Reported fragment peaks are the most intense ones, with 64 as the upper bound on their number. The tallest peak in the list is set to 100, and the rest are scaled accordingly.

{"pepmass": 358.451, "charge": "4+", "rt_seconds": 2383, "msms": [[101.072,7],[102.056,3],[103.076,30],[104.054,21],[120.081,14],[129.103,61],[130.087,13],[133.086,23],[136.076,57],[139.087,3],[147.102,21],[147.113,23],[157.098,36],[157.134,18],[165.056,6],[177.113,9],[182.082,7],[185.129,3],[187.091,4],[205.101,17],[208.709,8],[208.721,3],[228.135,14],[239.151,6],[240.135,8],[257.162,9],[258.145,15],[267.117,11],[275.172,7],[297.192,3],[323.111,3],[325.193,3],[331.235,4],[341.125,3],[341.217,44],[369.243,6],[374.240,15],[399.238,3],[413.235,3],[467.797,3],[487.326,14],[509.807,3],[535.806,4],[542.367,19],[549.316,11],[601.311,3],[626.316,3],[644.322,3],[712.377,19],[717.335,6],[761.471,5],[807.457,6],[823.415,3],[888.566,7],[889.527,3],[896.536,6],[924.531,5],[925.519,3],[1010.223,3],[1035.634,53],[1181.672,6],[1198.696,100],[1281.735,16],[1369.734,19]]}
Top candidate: TMYTRYKIVQK [near certain]
Molecular formula: C65H107N17O17S
Calculated monoisotopic mass: 1429.7752 Da
Explained intensity: 57%
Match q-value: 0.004
Organism: Homo sapiens
Peak labels: {"y1": 147.113, "y2": 275.172, "y3": 374.240, "y4": 487.326, "y7(2+)": 467.797, "y8": 1035.634, "y9": 1198.696, "y1-H2O": 129.103, "y1-NH3": 130.087, "y2-H2O": 257.162, "y2-NH3": 258.145, "y8-NH3(2+)": 509.807, "y9-NH3": 1181.672, "a2": 205.101, "int VQ": 228.135, "int IVQ": 341.217, "int TRYK": 549.316, "imm(Q)": 101.072, "imm(M)": 104.054, "imm(Y)": 136.076}

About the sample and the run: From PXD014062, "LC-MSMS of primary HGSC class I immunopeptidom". The sample originates from Homo sapiens. Sample details: material: ovarian tumor tissue; clinical group: high-grade serous ovarian carcinoma; extract: MHC class I immunoprecipitated peptides (W6/32). Note that the peptides were measured with no protease digestion. Data acquired on Q Exactive HF.